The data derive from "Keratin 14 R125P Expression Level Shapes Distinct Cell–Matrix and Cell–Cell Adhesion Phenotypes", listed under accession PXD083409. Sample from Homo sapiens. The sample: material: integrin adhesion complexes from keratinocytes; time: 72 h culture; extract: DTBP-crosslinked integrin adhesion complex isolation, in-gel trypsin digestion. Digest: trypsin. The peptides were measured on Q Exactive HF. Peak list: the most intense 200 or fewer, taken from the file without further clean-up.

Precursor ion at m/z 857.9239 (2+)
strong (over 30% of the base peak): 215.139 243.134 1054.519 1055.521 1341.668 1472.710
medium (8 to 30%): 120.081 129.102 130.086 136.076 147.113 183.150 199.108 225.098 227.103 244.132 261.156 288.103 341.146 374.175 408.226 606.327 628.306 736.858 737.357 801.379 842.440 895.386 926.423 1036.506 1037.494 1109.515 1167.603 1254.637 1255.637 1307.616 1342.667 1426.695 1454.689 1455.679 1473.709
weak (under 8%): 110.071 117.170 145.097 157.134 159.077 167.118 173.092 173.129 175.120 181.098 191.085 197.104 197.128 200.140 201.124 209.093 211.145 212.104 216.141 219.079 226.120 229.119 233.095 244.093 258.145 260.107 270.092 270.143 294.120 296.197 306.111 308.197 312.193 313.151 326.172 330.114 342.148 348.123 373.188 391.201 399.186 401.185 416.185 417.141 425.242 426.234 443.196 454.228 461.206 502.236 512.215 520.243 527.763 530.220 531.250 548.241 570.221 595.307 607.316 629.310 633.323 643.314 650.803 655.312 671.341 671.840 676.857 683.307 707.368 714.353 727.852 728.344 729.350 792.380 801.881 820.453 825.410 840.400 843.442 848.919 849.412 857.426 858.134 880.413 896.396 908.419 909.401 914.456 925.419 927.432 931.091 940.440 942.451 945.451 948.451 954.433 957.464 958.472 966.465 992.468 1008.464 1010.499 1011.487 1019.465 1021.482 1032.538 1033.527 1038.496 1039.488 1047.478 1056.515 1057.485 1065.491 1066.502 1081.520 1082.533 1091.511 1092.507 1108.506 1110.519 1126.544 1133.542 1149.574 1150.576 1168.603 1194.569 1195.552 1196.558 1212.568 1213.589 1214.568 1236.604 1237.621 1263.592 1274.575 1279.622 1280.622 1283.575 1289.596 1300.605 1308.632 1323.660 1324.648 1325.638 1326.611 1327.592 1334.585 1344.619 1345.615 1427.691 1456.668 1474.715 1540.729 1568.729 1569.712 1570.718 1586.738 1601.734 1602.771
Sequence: LEMSSLPDLTPTFNK and a sodium ion in place of a proton (+21.982 Da), position not fixed by the fragments
Certainty: probable, 90%
From protein: Laminin subunit beta-3 (LAMB3, Q13751)
Interpreted peaks: imm F at 120.081; y1-H2O at 129.102; y1-NH3 at 130.086; y1 at 147.113; internal SL-CO at 173.129; internal TP-H2O at 181.098; internal LP-CO at 183.150; internal MS-CO at 191.085; internal TP at 199.108; internal SL at 201.124; internal LP at 211.145; a2 at 215.139; a2 isotope at 216.141; internal MS at 219.079; b2 at 243.134; y2-NH3 at 244.132; y2 at 261.156; internal MSS-H2O at 288.103; internal MSS at 306.111; internal LTP at 312.193; internal EMS-H2O at 330.114; internal EMS at 348.123; b3 at 374.175; y3-NH3 at 391.201; y3 at 408.226; b4-H2O at 443.196; b4 at 461.206; a5 at 520.243; y9^2 at 527.763; b5 at 548.241; y5 at 606.327; b6-H2O at 643.314; y12^2 at 671.341; y12^2 isotope at 671.840; y6 at 707.368; y13-H2O^2 at 727.852; y13-NH3^2 at 728.344; y13^2 at 736.858; y13^2 isotope at 737.357; y14-H2O^2 at 792.380; y14^2 at 801.379; y14^2 isotope at 801.881; y7 at 820.453; p-H2O^2 at 848.919; p-NH3^2 at 849.412; b8 at 895.386; b8 isotope at 896.396; y8-NH3 at 940.440; y8 at 957.464; y8 isotope at 958.472; b9 at 1008.464; y9-H2O at 1036.506; y9-NH3 at 1037.494; y9-NH3 isotope at 1038.496; y9 at 1054.519; y9 isotope at 1055.521; a10 at 1081.520; b10-H2O at 1091.511; b10-H2O isotope at 1092.507; b10 at 1109.515; b10 isotope at 1110.519; y10-NH3 at 1150.576; y10 at 1167.603; y10 isotope at 1168.603; y11 at 1254.637; y11 isotope at 1255.637; a12 at 1279.622; a12 isotope at 1280.622; b12-H2O at 1289.596; b12 at 1307.616; y12-H2O at 1323.660; y12-NH3 at 1324.648; y12 at 1341.668; y12 isotope at 1342.667; a13 at 1426.695; a13 isotope at 1427.691; b13 at 1454.689; y13 at 1472.710; y13 isotope at 1473.709; y13 2nd isotope at 1474.715; a14 at 1540.729; b14 at 1568.729